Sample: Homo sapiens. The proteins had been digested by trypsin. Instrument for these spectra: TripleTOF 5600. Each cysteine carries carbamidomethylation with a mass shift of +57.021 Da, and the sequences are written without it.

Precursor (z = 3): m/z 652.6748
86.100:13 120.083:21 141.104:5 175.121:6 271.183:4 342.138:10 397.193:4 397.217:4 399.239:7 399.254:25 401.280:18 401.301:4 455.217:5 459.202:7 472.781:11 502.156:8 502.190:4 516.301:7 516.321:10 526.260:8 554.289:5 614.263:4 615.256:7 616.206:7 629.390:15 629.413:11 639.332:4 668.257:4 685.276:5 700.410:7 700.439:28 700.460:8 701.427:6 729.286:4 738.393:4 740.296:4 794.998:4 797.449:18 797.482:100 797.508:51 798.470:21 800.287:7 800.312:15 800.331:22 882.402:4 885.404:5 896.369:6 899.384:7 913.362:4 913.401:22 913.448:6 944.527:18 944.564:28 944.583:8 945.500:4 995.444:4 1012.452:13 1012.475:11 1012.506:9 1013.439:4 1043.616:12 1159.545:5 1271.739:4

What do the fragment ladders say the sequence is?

For the precursor at m/z 652.6748 in charge state 3+, the neutral mass is 1955.003 Da.

Stepping through the y ions from the C-terminus, beginning from water plus a proton (19.018):
y1 175.121: +156.103 = R
y3 401.280: +226.159 = maybe L/I + L/I
y4 516.321: +115.041 = D
y5 629.390: +113.069 = L/I
y6 700.439: +71.049 = A
y7 797.482: +97.043 = P
y8 944.564: +147.082 = F
y9 1043.616: +99.052 = V
y11 1271.739: +228.123 = possibly D + L/I, or E + V
Subtracting the last y ion from MH+: 684.27 = residues left unassigned

From the N-terminus, the b series, with one proton (1.007) as its origin:
b ion 459.202: +458.195 = residues left unassigned
b ion 800.331: +341.129 = residues left unassigned
b ion 913.401: +113.070 = L/I
b ion 1012.475: +99.074 = V
b ion 1159.545: +147.070 = F

Joining the ladders at b 459.202 and y 1271.739: 226.08 = possibly E + P
Joining the ladders at b 800.331 and y 1271.739: 115.05 = D

From these steps alone: <458.195><226.08>DLVFPALD<226.159>R. I and L are not distinguished.

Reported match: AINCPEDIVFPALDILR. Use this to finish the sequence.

AINC[Carbamidomethyl] weighs 458.195, for the gap of 458.195.
PE weighs 226.095, for the gap of 226.08.
IL weighs 226.168, for the gap of 226.159.
Whole peptide: calculated 1955.019 Da, measured 1955.003.

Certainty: 99%
Peak annotations: [(175.12, "y1"), (401.28, "y3"), (516.32, "y4"), (629.39, "y5"), (700.44, "y6"), (797.48, "y7"), (399.25, "y7++"), (944.56, "y8"), (472.78, "y8++"), (1043.62, "y9"), (1271.74, "y11"), (459.20, "b4"), (800.33, "b7"), (913.40, "b8"), (1012.48, "b9"), (1159.55, "b10"), (896.37, "b8-NH3"), (995.44, "b9-NH3"), (455.22, "int PEDI"), (120.08, "imm. F")]